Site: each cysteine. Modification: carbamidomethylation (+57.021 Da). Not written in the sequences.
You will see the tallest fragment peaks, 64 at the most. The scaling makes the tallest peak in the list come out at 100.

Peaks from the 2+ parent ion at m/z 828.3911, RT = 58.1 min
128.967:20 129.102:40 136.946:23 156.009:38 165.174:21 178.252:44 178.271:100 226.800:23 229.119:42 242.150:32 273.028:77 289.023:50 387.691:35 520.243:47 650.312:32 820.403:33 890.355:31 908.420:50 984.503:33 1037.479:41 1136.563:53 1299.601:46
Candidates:
- DLQYVEKMENQMK [fairly high, 90%]
Modifications: none
Calculated monoisotopic mass: 1654.7695 Da
Precursor error: -1.1 ppm
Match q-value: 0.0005
Order taken from the database: D1-L2, K7-K13
Peaks accounted for: 1136.563 y9; 908.420 y7; 520.243 b4; 1299.601 y10; 229.119 b2; 1037.479 y8; 129.102 y1-H2O; 650.312 y10^2

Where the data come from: Origin (species): Mus musculus. Conditions of this sample: material: brain; time: adult; extract: 80S ribosome (monosome) proteins. Digested with trypsin. How were the spectra acquired? On Orbitrap Fusion Lumos, using HCD.